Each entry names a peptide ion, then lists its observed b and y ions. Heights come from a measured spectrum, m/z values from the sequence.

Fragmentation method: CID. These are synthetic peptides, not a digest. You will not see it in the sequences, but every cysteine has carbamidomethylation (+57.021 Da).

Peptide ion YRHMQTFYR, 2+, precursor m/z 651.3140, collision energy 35
293.653	1	y4²⁺
320.172	27	b2
338.182	6	y2
358.668	4	b5²⁺
409.192	6	b6²⁺
423.202	4	y6²⁺
457.231	5	b3
482.727	15	b7²⁺
485.251	7	y3
491.732	46	y7²⁺
564.258	15	b8²⁺
569.782	10	y8²⁺
586.298	20	y4
588.271	12	b4
714.357	22	y5
716.330	16	b5
817.377	7	b6
845.397	38	y6
964.446	23	b7
982.456	100	y7
1127.509	33	b8
1138.557	1	y8

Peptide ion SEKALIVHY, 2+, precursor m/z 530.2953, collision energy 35
182.081	3	y1
217.082	6	b2
265.153	1	b5²⁺
266.150	1	y4²⁺
319.140	42	y2
345.177	6	b3
358.211	1	y6²⁺
371.229	1	b7²⁺
416.214	18	b4
418.208	22	y3
422.258	67	y7²⁺
439.758	100	b8²⁺
486.779	2	y8²⁺
642.382	18	b6
644.377	32	y5
715.414	52	y6
741.451	47	b7
843.509	15	y7
878.509	5	b8
972.551	1	y8

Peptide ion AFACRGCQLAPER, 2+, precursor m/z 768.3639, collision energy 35
219.113	1	b2
290.150	1	b3
304.162	1	y2
332.155	1	b6²⁺
357.201	2	y6²⁺
401.214	41	y3
412.171	2	b7²⁺
437.216	3	y7²⁺
450.181	2	b4
472.251	27	y4
476.200	2	b8²⁺
543.777	9	y9²⁺
568.260	2	b10²⁺
585.336	14	y5
606.282	13	b5
616.787	1	b11²⁺
623.793	6	y10²⁺
659.311	7	y11²⁺
663.303	7	b6
681.308	2	b12²⁺
713.394	21	y6
823.334	3	b7
873.425	13	y7
930.446	57	y8
951.392	12	b8
1064.476	25	b9
1086.547	1	y9
1135.514	100	b10
1232.566	2	b11
1246.578	1	y10
1317.615	1	y11
1361.609	55	b12

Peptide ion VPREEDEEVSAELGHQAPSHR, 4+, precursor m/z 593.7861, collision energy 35
175.119	1	y1
177.118	1	b3²⁺
197.128	1	b2
200.109	1	y3²⁺
232.458	1	y6³⁺
248.635	2	y4²⁺
278.144	1	y7³⁺
284.154	1	y5²⁺
297.151	1	y8³⁺
306.161	1	b5²⁺
312.178	2	y2
334.846	1	y9³⁺
348.183	1	y6²⁺
353.230	1	b3
363.674	3	b6²⁺
399.210	2	y3
401.539	2	y11³⁺
416.712	3	y7²⁺
428.196	5	b7²⁺
430.550	8	y12³⁺
445.223	12	y8²⁺
463.573	9	y13³⁺
482.272	3	b4
492.717	20	b8²⁺
496.263	12	y4
501.765	16	y9²⁺
506.587	3	y14³⁺
542.251	24	b9²⁺
549.601	6	y15³⁺
566.286	30	y10²⁺
567.300	12	y5
585.767	42	b10²⁺
587.943	13	y16³⁺
601.805	22	y11²⁺
602.615	4	b16³⁺
611.315	3	b5
626.294	4	b17³⁺
630.957	2	y17³⁺
645.321	100	y12²⁺
658.645	3	b18³⁺
685.807	6	b12²⁺
694.855	33	y13²⁺
695.358	33	y6
726.342	6	b6
733.342	3	b20³⁺
742.349	8	b13²⁺
758.356	12	y20³⁺
759.376	9	y14²⁺
770.860	3	b14²⁺
823.898	3	y15²⁺
832.417	2	y7
839.389	3	b15²⁺
855.384	4	b7
881.411	1	y16²⁺
889.439	2	y8
903.419	6	b16²⁺
938.937	5	b17²⁺
984.427	16	b8
987.464	1	b18²⁺
1002.523	1	y9
1010.454	1	y18²⁺
1083.495	2	b9
1088.504	1	y19²⁺
1099.509	1	b20²⁺
1131.565	1	y10
1289.635	1	y12
1370.607	1	b12